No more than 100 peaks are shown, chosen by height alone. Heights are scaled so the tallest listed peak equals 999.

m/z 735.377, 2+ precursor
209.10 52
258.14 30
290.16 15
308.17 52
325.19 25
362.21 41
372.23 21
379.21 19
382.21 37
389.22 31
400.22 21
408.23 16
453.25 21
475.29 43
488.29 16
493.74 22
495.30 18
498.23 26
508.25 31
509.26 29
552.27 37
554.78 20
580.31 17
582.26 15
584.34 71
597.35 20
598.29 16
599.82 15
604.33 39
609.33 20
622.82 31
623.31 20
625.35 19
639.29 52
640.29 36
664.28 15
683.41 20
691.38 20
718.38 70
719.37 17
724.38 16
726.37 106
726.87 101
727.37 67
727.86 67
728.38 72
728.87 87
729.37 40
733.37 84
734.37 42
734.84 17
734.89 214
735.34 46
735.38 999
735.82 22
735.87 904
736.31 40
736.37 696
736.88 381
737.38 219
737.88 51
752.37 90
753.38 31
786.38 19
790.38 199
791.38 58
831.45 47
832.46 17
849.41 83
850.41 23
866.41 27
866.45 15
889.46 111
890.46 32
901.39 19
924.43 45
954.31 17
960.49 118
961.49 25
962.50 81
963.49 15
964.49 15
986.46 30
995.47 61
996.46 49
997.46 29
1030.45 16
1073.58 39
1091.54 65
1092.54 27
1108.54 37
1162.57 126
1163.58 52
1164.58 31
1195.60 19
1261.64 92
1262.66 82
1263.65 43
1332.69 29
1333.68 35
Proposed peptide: unknown
Measured neutral mass: 1468.739 Da

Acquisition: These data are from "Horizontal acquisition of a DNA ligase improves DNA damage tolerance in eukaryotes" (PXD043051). The sample was obtained from Adineta vaga. Conditions of this sample: material: whole animal soluble protein extract. The protein sample was treated with trypsin for digestion. Data acquired on timsTOF Pro.